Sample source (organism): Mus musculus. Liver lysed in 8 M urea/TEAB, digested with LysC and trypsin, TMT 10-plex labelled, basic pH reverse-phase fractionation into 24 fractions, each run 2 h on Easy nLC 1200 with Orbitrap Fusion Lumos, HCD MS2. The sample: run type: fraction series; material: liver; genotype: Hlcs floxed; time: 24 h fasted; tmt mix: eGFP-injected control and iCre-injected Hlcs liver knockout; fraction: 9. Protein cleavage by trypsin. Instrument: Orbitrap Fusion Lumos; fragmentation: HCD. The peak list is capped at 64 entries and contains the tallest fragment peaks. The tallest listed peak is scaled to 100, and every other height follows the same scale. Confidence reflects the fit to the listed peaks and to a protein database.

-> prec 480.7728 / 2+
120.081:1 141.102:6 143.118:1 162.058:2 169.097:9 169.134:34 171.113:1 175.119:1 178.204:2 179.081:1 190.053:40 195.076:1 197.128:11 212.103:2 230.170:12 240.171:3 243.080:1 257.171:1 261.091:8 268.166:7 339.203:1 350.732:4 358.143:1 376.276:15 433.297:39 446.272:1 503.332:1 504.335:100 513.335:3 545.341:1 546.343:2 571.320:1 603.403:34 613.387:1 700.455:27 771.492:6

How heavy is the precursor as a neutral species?
959.531 Da = 2 × (m/z − 1.00728).

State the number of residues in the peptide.
7 residues long.

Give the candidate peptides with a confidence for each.
[+42.0106]-M[+15.9949]APVAGK[+229.1629]
Est. probability: 99%

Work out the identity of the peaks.
141.10,int AP-CO
143.12,int VA-CO
162.06,a1
169.10,int AP
169.13,int PV-CO
171.11,int VA
190.05,b1
197.13,int PV
230.17,whole tag
243.08,b2-H2O
261.09,b2
268.17,int APV
339.20,int APVA
350.73,y5++
358.14,b3
376.28,y1
433.30,y2
504.34,y3
603.40,y4
700.46,y5
771.49,y6

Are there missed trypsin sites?
The peptide contains none.

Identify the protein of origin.
Betaine--homocysteine S-methyltransferase 1 (Bhmt, O35490), residues 1 to 7 (other genes whose proteins hold it: 1).

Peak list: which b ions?
b1, b2 and b3.

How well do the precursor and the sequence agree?
From the calculated m/z, 480.7729, an error of -0.3 ppm follows.